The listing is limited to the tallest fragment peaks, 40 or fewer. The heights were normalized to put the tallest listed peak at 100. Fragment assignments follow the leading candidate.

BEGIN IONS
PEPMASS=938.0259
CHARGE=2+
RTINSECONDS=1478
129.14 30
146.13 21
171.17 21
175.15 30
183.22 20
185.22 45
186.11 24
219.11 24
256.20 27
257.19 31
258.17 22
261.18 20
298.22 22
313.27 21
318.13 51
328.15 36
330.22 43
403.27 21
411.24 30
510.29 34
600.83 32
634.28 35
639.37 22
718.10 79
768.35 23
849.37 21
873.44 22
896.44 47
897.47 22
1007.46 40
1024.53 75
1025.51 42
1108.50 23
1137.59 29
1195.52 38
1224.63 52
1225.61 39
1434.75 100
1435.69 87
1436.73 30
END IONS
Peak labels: {"175.15": "y1", "185.22": "b2", "256.20": "b3 or y2-18", "257.19": "y2-17", "313.27": "b4", "411.24": "y3", "510.29": "y4", "634.28": "b7-17", "639.37": "y5", "718.10": "y12(2+)", "768.35": "y6", "896.44": "y7", "897.47": "y7+i", "1007.46": "y8-17", "1024.53": "y8", "1025.51": "y8+i", "1137.59": "y9", "1224.63": "y10", "1225.61": "y10+i", "1434.75": "y12", "1435.69": "y12+i"}
Match: IAAGQPLSIKQEEVHVR, probability 0.99
Elemental formula: C82H139N25O25 | Monoisotopic mass: 1874.0374 Da | Precursor mass error: -0.1 ppm | Cleavages seen: 12 of 16 | Source protein: Biotin carboxylase (accC, Q8X9B6) | Taxon: Escherichia coli

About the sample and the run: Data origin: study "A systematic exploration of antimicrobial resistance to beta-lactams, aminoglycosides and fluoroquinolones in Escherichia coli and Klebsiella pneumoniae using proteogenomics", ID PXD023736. Species of origin: Escherichia coli. Conditions of this sample: material: cell pellet; medium: Mueller-Hinton II broth; time: overnight culture. Protease: trypsin. How were the spectra acquired? On Orbitrap Fusion Lumos, using HCD. Fragments were measured at unit resolution, so match them within 0.5 m/z.